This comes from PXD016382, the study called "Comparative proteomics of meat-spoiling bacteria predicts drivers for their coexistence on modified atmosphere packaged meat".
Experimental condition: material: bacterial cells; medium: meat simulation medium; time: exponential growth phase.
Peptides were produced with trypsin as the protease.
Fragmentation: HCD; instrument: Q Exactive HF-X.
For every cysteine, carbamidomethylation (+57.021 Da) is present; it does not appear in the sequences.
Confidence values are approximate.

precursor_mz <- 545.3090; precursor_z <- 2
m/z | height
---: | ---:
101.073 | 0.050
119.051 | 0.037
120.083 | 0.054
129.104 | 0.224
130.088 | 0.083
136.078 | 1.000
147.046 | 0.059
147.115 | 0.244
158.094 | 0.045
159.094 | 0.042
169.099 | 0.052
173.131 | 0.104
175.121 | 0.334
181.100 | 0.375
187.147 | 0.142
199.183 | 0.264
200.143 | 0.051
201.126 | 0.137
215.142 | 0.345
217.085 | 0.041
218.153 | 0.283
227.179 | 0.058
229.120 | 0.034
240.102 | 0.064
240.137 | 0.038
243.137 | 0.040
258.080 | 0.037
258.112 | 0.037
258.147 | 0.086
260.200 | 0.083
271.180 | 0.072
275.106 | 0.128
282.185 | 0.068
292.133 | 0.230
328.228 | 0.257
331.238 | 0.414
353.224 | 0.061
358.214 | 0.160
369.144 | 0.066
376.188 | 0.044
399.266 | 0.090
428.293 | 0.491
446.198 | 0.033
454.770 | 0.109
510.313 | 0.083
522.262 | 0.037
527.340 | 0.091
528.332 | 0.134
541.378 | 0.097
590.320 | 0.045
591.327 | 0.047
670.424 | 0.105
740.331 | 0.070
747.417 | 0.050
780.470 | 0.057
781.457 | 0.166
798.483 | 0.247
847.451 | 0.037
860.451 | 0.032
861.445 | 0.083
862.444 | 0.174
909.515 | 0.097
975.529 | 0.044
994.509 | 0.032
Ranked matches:
#1 YQQELPALK | secure
Mods: none; Matched intensity: 53%; Backbone bonds with an ion: 7 of 8; Order not shown by the fragments: Y1-Q2
Fragment ions: 147.115 [y(1)], 260.200 [y(2)], 331.238 [y(3)], 428.293 [y(4)], 541.378 [y(5)], 670.424 [y(6)], 798.483 [y(7)], 292.133 [b(2)], 129.104 [y(1)-H2O], 130.088 [y(1)-NH3], 780.470 [y(7)-H2O], 781.457 [y(7)-NH3], 909.515 [y(8)-NH3], 454.770 [y(8)-H2O^2], 275.106 [b(2)-NH3], 169.099 [int(PA)], 215.142 [int(EL-CO)], 240.102 [int(QE-H2O)], 243.137 [int(EL)], 258.112 [int(QE)], 282.185 [int(LPA)], 101.073 [immonium Q], 136.078 [immonium Y]